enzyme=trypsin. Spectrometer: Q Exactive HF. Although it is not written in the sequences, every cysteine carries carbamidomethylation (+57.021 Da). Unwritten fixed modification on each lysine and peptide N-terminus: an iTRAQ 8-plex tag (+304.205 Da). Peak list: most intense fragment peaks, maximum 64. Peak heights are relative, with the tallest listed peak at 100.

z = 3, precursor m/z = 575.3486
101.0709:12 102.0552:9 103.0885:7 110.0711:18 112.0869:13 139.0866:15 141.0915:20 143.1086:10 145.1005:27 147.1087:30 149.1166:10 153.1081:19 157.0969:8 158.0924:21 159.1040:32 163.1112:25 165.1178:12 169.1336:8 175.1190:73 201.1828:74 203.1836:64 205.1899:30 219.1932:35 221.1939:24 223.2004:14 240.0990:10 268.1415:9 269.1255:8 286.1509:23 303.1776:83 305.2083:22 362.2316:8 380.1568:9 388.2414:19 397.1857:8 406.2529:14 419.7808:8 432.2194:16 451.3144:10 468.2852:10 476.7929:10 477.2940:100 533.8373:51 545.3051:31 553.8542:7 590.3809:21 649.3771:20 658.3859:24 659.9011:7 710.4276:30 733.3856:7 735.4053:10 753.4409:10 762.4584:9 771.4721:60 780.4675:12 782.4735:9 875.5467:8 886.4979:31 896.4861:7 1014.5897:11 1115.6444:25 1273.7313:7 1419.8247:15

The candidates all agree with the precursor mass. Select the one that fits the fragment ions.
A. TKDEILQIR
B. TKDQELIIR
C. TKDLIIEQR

Option C, TKDLIIEQR.

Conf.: probable
Ions assigned: 101.0709 = imm(Q), 102.0552 = imm(E), 112.0869 = imm(R-NH3), 158.0924 = y1-NH3, 175.1190 = y1, 286.1509 = y2-NH3, 303.1776 = y2, 419.7808 = b2++, 432.2194 = y3, 468.2852 = b3-H2O++, 477.2940 = b3++, 533.8373 = b4++, 545.3051 = y4, 590.3809 = b5++, 658.3859 = y5, 659.9011 = y8++, 771.4721 = y6, 886.4979 = y7